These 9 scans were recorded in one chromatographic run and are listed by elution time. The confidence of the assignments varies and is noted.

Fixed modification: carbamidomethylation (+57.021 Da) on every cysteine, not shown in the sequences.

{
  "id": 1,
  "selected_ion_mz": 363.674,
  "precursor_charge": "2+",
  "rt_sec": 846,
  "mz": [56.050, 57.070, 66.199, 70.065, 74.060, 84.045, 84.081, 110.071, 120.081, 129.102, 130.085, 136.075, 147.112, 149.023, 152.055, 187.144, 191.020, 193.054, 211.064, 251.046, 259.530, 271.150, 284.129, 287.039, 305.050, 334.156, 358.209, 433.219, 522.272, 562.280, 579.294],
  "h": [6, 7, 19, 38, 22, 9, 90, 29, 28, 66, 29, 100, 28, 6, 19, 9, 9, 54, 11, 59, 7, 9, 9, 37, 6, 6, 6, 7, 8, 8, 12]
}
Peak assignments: -
Top candidate: no confident match

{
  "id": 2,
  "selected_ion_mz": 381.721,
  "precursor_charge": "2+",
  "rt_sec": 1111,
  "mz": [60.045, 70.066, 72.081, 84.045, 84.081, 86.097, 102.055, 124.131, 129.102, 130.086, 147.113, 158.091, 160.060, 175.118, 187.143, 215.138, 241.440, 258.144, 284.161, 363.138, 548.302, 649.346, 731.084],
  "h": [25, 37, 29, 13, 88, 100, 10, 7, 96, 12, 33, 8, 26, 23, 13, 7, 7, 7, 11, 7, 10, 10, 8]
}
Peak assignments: -
Top candidate: no reliable match

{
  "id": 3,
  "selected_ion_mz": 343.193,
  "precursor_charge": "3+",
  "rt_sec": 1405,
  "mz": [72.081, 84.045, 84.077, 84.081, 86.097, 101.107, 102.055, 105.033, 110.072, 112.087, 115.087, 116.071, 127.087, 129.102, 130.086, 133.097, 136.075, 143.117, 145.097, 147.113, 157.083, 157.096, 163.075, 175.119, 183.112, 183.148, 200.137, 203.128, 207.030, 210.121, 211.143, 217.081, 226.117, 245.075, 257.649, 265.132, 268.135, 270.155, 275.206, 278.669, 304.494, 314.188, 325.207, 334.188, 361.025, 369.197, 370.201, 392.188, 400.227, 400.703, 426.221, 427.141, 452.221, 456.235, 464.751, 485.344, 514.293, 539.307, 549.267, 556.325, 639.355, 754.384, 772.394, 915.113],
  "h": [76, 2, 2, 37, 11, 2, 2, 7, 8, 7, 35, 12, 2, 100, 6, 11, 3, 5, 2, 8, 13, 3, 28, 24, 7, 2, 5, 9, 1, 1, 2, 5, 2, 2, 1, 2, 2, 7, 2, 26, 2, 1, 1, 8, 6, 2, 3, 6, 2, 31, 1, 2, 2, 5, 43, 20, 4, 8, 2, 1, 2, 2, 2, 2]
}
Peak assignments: -
Top candidate: no reliable match

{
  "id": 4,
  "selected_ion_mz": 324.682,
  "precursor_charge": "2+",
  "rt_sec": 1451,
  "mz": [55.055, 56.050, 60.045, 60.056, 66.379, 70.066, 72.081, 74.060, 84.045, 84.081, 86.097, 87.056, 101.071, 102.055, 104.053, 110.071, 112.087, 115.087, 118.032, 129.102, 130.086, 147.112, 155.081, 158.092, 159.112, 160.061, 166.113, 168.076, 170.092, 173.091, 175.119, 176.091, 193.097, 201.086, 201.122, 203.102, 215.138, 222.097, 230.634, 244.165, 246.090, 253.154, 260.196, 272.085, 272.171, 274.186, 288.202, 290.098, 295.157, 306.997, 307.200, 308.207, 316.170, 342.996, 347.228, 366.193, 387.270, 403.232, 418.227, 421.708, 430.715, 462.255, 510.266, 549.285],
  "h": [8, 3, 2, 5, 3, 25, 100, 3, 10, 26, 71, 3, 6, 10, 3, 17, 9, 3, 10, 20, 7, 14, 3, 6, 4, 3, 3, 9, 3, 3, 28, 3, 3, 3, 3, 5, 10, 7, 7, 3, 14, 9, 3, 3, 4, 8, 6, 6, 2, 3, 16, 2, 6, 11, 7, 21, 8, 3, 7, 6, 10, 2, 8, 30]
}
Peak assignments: -
Top candidate: none found

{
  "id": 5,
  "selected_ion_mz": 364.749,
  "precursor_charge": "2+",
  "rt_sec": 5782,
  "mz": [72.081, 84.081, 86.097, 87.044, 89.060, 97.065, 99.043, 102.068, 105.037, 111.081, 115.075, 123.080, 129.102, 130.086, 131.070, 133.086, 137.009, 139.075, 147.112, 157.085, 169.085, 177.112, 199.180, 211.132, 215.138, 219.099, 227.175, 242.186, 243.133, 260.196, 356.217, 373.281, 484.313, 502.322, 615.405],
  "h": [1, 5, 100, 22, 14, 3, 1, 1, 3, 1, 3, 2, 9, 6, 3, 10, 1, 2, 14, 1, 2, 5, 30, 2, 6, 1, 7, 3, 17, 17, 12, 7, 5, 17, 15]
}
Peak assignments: -
Top candidate: none found

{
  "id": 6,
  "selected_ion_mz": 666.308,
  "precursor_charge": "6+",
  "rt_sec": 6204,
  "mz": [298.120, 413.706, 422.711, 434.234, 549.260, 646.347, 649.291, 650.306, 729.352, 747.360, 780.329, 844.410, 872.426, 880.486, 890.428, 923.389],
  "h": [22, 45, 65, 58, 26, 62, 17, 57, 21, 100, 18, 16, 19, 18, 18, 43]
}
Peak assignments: 413.706 -> y8-H2O²⁺ | 422.711 -> y8²⁺ | 434.234 -> y4 | 549.260 -> y5 | 649.291 -> b6-H2O | 650.306 -> y6 | 729.352 -> y7-H2O | 747.360 -> y7 | 780.329 -> b7-H2O | 844.410 -> y8 | 923.389 -> b17²⁺
Top candidate: EETGHLMQAEDTSHHAAPMSVPEPHAATVSPPTDGTTR [weak]

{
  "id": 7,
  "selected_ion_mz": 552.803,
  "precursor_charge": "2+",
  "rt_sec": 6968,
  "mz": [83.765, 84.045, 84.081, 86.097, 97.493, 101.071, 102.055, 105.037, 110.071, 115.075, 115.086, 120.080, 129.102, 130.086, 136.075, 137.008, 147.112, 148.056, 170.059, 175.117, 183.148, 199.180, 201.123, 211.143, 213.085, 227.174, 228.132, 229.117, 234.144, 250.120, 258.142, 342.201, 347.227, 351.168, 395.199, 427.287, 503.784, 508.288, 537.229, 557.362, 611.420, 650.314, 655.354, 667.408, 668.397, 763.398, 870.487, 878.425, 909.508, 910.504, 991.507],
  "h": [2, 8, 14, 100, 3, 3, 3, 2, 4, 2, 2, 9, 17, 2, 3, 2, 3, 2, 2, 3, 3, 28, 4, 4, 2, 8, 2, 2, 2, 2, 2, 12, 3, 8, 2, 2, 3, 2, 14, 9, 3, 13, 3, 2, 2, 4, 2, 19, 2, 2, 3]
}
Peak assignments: 84.045 -> imm E-H2O | 84.081 -> imm K-NH3 | 86.097 -> imm L/I | 102.055 -> imm E | 129.102 -> y1-H2O | 130.086 -> y1-NH3 | 147.112 -> y1 | 199.180 -> a2 | 201.123 -> internal LD-CO | 227.174 -> b2 | 229.117 -> internal LD | 342.201 -> b3 | 763.398 -> y6 | 878.425 -> y7 | 991.507 -> y8
Top candidate: ILDELTLCK [weak]

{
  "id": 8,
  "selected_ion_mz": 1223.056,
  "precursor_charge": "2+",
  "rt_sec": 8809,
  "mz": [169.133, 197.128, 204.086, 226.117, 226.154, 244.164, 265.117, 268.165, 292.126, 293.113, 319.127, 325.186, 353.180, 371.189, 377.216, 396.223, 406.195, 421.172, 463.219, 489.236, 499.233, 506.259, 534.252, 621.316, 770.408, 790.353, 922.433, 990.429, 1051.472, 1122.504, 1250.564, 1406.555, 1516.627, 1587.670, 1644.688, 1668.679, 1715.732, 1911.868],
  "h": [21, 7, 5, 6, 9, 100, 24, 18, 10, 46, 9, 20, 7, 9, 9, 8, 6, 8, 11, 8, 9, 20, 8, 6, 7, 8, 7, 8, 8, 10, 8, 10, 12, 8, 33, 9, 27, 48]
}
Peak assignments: -
Top candidate: none found

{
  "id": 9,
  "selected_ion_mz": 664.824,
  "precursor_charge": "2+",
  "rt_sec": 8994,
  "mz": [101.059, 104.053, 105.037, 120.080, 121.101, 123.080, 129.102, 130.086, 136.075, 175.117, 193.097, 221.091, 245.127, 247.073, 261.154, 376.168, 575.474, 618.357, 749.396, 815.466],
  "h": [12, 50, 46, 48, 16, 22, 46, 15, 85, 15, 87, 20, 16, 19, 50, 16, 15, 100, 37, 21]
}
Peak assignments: 104.053 -> imm M | 120.080 -> imm F | 129.102 -> y1-H2O | 130.086 -> y1-NH3 | 136.075 -> imm Y | 193.097 -> a2 | 221.091 -> b2 | 245.127 -> internal PF | 247.073 -> internal MD | 261.154 -> y2 | 376.168 -> internal MPF | 618.357 -> y5 | 749.396 -> y6
Top candidate: GYMDLMPFINK [moderate]

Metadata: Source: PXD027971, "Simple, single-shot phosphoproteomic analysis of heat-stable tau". The study covers Macaca mulatta and Rattus norvegicus. Experimental condition: material: dorsolateral prefrontal cortex; time: 7 years of age; age group: young; extract: heat-stable fraction, total lysate (unenriched). The protease here was trypsin. The measurements were made on Q Exactive.